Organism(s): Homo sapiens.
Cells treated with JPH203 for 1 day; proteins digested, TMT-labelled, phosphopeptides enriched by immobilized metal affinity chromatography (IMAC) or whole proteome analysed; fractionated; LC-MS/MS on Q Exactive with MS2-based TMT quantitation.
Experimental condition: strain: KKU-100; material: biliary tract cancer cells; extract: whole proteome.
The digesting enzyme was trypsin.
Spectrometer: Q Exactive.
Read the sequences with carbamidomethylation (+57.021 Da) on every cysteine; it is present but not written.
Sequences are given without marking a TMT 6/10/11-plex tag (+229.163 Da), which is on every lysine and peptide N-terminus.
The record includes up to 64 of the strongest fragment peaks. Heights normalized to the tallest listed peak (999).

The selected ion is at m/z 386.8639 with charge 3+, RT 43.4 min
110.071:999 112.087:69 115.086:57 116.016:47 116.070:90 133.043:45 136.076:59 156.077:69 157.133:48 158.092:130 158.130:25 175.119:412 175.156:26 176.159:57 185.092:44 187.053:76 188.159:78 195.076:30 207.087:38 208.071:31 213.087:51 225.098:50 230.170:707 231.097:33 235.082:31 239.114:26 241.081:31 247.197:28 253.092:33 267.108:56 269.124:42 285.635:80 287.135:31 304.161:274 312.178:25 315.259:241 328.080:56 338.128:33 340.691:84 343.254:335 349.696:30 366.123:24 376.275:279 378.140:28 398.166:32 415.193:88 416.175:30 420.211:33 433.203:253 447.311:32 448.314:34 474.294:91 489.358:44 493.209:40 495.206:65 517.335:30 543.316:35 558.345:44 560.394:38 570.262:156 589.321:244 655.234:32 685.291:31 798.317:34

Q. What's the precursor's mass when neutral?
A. Take the m/z, subtract 1.00728, multiply what remains by 3, and you get 1157.570 Da.

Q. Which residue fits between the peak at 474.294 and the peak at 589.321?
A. The difference is 115.027, which corresponds to asparagine (N) with deamidation, residue mass 115.027.

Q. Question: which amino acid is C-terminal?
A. R = arginine.

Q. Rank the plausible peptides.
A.
- IMN[Deamidated]HEER: very high, 99%

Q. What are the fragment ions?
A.
m/z 110.071: immonium H
m/z 230.170: cleaved tag
m/z 175.119: y1
m/z 343.254: b1
m/z 304.161: y2
m/z 433.203: y3
m/z 589.321: b3
m/z 315.259: a1
m/z 570.262: y4
m/z 158.092: y1-17
m/z 474.294: b2
m/z 415.193: y3-18
m/z 285.635: y4^2
m/z 112.087: immonium R-17
m/z 267.108: int. HE
m/z 225.098: int. N[Deamidated]H-28
m/z 798.317: y6-18
m/z 253.092: int. N[Deamidated]H
m/z 287.135: y2-17
m/z 685.291: y5
m/z 416.175: y3-17
m/z 239.114: int. HE-28

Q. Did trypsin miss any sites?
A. No site was missed.